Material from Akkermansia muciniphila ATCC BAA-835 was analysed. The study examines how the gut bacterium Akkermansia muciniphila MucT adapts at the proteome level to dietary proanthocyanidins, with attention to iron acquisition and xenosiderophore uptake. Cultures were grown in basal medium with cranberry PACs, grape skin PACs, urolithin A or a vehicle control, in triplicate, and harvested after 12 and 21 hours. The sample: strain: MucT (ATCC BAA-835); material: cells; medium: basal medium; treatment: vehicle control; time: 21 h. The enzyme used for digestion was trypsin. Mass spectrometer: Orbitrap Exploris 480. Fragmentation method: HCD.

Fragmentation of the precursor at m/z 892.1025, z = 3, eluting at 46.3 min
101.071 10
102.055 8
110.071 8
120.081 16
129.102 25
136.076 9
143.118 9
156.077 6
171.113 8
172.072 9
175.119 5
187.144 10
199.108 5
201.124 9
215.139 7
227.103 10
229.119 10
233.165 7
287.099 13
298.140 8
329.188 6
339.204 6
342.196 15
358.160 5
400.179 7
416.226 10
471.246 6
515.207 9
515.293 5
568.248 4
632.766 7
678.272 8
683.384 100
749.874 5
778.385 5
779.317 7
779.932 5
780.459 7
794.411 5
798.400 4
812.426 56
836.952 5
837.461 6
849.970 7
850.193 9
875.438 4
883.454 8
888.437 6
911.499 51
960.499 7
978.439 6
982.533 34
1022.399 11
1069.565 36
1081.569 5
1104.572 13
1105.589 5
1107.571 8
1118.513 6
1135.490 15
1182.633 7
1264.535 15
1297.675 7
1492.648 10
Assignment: NGDLDYTDQLELDLSAVEPAVSGPR 0.99
Modified residues: none
Formula: C114H180N30O44
Monoisotopic mass: 2673.2770 Da
Matched intensity: 69%
Source protein: Aconitate hydratase (Amuc_0904, B2UQK1)
Protein positions: 349-373
Neutral mass: 2673.286 Da
Residues the ladder does not order: N1-G2, D8-Q9, P19-A20, S22-P24
Assignments: y7 683.384 | y8 812.426 | y9 911.499 | y11 1069.565 | y10 982.533 | y7++ 342.196 | b11 1264.535 | b10 1135.490 | b3 287.099 | b9 1022.399 | internal-EP 227.103 | y4 416.226 | internal-DL 229.119 | b13 1492.648 | imm Q 101.071 | b2 172.072 | b5 515.207 | imm Y 136.076 | internal-AV-CO 143.118 | internal-LS 201.124 | imm E 102.055 | internal-EPA 298.140 | b6 678.272 | internal-AV 171.113 | y13 1297.675 | b7 779.317 | b4 400.179 | internal-LELD 471.246 | y1 175.119 | internal-ELD 358.160 | internal-EP-CO 199.108 | y5 515.293 | y8-H2O 794.411